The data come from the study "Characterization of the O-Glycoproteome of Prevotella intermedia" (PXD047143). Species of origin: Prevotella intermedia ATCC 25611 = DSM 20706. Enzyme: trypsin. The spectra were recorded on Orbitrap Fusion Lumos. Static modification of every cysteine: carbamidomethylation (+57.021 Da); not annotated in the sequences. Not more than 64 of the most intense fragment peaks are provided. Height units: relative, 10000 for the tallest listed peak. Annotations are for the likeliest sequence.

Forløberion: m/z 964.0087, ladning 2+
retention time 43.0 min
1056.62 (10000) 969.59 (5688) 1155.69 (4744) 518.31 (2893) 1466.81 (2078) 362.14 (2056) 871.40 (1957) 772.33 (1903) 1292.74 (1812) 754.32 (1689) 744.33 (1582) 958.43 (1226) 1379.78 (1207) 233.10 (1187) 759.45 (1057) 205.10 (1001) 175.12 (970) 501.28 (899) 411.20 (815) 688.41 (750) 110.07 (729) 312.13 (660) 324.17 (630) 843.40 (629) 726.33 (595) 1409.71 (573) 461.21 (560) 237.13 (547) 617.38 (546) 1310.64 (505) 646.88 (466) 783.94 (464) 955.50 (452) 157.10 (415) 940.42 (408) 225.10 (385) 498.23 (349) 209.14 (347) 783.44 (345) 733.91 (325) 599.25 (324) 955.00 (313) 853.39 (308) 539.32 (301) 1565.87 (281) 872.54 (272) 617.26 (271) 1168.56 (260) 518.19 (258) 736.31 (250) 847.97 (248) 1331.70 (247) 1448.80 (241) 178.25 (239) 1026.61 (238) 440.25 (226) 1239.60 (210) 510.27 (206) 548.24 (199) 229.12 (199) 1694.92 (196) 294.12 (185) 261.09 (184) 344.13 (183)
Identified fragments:
- 175.12: y1
- 518.31: y4
- 617.38: y5
- 688.41: y6
- 759.45: y7
- 872.54: y8
- 969.59: y9
- 1056.62: y10
- 1155.69: y11
- 1292.74: y12
- 646.88: y12++
- 1379.78: y13
- 1466.81: y14
- 733.91: y14++
- 1565.87: y15
- 783.44: y15++
- 1694.92: y16
- 847.97: y16++
- 233.10: b2
- 362.14: b3
- 461.21: b4
- 548.24: b5
- 772.33: b7
- 871.40: b8
- 958.43: b9
- 1168.56: b11
- 1239.60: b12
- 1310.64: b13
- 1409.71: b14
- 501.28: y4-NH3
- 1448.80: y14-H2O
- 344.13: b3-H2O
- 617.26: b6-H2O
- 754.32: b7-H2O
- 853.39: b8-H2O
- 940.42: b9-H2O
- 205.10: a2
- 744.33: a7
- 843.40: a8
- 955.00: precursor-H2O++
- 209.14: internal-HV-CO
- 225.10: internal-SH
- 229.12: internal-EV
- 237.13: internal-HV
- 261.09: internal-ME
- 294.12: internal-SSH-H2O
- 312.13: internal-SSH
- 324.17: internal-SHV
- 411.20: internal-VSSH
- 110.07: Imm-H
- 783.94: y15++ M+1
- 955.50: precursor-H2O++ M+1
Proposed sequence: TMEVSSHVSPIAAVPFVR
Confidence in the match: 99%
Also possible: none close
Elemental formula: C86H139N23O25S
Monoisotopic mass: 1926.0033 Da
Precursor mass error: -0.2 ppm
Intensity explained: 94%
Cleavages seen: 14 of 17
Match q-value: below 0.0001
Protein match: Cytidylate kinase (cmk, A0A2A6EHG0)
Location: 97-114
Organism: Prevotella intermedia
Measured neutral mass: 1926.003 Da